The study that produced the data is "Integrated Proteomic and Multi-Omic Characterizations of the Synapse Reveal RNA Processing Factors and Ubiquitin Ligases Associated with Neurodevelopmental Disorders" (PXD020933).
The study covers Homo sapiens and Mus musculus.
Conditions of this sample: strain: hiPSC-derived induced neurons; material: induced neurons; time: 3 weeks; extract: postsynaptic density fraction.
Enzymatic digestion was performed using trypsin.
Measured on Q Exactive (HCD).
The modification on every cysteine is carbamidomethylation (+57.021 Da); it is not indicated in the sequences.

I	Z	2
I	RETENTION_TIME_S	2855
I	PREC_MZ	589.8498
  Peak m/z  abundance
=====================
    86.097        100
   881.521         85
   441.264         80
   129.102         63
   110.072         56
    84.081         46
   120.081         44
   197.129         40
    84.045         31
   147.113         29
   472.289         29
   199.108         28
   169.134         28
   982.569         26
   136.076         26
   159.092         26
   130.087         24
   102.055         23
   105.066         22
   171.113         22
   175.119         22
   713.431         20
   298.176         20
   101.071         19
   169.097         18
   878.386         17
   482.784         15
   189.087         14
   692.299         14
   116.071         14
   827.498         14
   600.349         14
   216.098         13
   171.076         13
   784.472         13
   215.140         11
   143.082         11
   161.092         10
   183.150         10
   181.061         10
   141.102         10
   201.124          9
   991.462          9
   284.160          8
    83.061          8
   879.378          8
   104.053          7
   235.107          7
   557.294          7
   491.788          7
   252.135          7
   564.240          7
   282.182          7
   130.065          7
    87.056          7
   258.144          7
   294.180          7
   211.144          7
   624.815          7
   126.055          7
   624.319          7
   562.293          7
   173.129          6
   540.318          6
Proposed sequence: VPTPALQPLSR
Match confidence: 0.99
Calculated monoisotopic mass: 1177.6819 Da
Matched intensity: 43%
Bond coverage: 8 of 10
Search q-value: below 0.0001
From protein: Signal-induced proliferation-associated 1-like protein 2 (SIPA1L2, Q9P2F8)
Location: 1069-1079
Organism: Homo sapiens
Order not shown by the fragments: P8-S10
Fragment ions: imm. Q-NH3 (84.05), imm. L/I (86.10), imm. Q (101.07), a2 (169.13), y1 (175.12), b2 (197.13), internal PAL (282.18), b3 (298.18), y8^2 (441.26), y4 (472.29), y9-H2O^2 (482.78), y9^2 (491.79), y10^2 (540.32), y5 (600.35), y6 (713.43), y7 (784.47), y8 (881.52), y9 (982.57)